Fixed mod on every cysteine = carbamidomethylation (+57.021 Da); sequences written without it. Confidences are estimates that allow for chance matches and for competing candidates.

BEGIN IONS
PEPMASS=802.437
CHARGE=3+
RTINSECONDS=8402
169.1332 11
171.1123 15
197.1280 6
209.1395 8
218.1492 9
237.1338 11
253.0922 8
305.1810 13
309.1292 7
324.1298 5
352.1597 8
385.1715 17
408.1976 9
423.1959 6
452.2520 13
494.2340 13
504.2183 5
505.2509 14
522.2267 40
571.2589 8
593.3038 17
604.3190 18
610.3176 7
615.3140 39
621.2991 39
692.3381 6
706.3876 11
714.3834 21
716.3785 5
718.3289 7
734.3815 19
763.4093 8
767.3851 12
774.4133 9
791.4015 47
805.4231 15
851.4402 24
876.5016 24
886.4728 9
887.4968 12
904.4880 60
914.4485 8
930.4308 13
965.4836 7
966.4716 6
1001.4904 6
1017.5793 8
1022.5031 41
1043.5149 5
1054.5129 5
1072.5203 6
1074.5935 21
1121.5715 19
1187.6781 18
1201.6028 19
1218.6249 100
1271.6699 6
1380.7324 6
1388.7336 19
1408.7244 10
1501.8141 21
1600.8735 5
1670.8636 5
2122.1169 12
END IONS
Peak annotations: y2 218.1492, y3 305.1810, y4 452.2520, y5 615.3140, y6 714.3834, y7 851.4402, y8 965.4836, y9 1022.5031, y10 1121.5715, y11 1218.6249, y13 1388.7336, y14 1501.8141, y15 1600.8735, y20 2122.1169, b2 171.1123, b8 805.4231, b9 904.4880, b10 1017.5793, b11 1074.5935, b12 1187.6781, y11-NH3 1201.6028, b9-H2O 886.4728, internal PV-CO 169.1332, internal PV 197.1280, internal HV-CO 209.1395, internal HV 237.1338, internal DH 253.0922, internal GNH 309.1292, internal ADH 324.1298, internal DHV 352.1597, internal PTAD 385.1715, internal VGNH 408.1976, internal ADHV 423.1959, internal PVGNH 505.2509, internal PTADH 522.2267, internal PVGNHV 604.3190, internal PTADHV 621.2991
Proposed peptide: LGLPTADHVLGLPVGNHVYFSAK, 99%
Modified residues: none | Molecular formula: C112H173N29O30 | Explained intensity: 71% | Bonds covered: 16 of 22 | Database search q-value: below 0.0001

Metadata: The sample was obtained from Schistosoma mansoni. Experimental condition: material: male posterior third (back end); time: adult, 45 days after mouse infection; sex: male. Digestion of the proteins employed trypsin.